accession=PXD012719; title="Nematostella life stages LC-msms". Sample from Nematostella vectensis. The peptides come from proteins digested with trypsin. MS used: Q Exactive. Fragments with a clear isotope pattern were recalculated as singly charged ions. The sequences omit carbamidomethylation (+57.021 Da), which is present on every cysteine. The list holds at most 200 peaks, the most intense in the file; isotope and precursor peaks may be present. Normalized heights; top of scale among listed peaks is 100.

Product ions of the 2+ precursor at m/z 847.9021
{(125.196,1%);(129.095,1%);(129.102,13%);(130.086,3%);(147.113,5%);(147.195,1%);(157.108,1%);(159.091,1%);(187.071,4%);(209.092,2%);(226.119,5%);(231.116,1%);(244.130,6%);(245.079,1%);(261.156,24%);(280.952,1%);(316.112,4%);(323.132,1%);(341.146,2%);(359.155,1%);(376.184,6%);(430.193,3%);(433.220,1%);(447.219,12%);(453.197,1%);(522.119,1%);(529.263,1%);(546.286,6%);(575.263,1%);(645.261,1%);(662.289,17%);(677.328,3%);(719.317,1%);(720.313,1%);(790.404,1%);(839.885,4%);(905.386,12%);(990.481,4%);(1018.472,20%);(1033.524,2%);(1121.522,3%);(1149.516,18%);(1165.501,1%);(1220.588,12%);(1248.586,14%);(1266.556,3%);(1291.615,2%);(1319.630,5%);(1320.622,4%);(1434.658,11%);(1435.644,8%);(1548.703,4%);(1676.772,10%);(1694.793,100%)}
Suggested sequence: RFENDGWLMVADNK
How sure: 99%
Mods: none; Elemental formula: C74H111N21O23S; Calculated monoisotopic mass: 1693.7882 Da; Error: +0.8 ppm; Bonds covered: 10 of 13; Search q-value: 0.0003; Protein match: Uncharacterized protein (NEMVEDRAFT_v1g243058, A7S5T2); Protein's organism: Nematostella vectensis; Order not shown by the fragments: R1-E3, N4-D5
Ion assignments:
m/z 129.10: y1-H2O
m/z 130.09: y1-NH3
m/z 147.11: y1
m/z 159.09: Imm-W
m/z 187.07: int AD
m/z 231.12: int MV
m/z 244.13: y2-NH3
m/z 261.16: y2
m/z 359.16: y3-NH3
m/z 376.18: y3
m/z 430.19: y4-NH3
m/z 433.22: b3
m/z 447.22: y4
m/z 453.20: b7++
m/z 529.26: y5-NH3
m/z 546.29: y5
m/z 575.26: b9++
m/z 645.26: b5-NH3
m/z 662.29: b5
m/z 677.33: y6
m/z 719.32: b6
m/z 790.40: y7
m/z 905.39: b7
m/z 990.48: a8
m/z 1018.47: b8
m/z 1033.52: y9
m/z 1121.52: a9
m/z 1149.52: b9
m/z 1220.59: a10
m/z 1248.59: b10
m/z 1319.63: b11
m/z 1320.62: b11 13C
m/z 1434.66: b12
m/z 1548.70: b13
m/z 1694.79: prec